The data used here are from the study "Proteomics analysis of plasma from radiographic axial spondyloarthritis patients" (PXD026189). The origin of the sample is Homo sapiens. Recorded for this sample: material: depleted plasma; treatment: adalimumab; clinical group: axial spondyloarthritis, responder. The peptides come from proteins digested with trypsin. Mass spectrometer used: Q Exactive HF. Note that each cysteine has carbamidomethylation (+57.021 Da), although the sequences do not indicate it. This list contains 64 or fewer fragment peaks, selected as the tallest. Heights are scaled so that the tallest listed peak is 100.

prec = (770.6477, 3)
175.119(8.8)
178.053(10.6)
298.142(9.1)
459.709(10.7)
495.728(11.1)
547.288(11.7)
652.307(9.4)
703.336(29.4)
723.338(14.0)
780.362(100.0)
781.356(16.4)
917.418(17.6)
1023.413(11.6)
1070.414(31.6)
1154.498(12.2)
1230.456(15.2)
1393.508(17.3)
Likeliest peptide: CTDDVRPQ[-17.0265]DCYHGAGEQYR
Chance of being right: 35%
Also possible: other, probability 65%
Precursor neutral mass: 2308.921 Da
Peaks accounted for: 175.119 = y1 | 298.142 = y4++ | 652.307 = y5 | 723.338 = y6 | 780.362 = y7 | 917.418 = y8 | 1070.414 = b9 | 1230.456 = b10 | 1393.508 = b11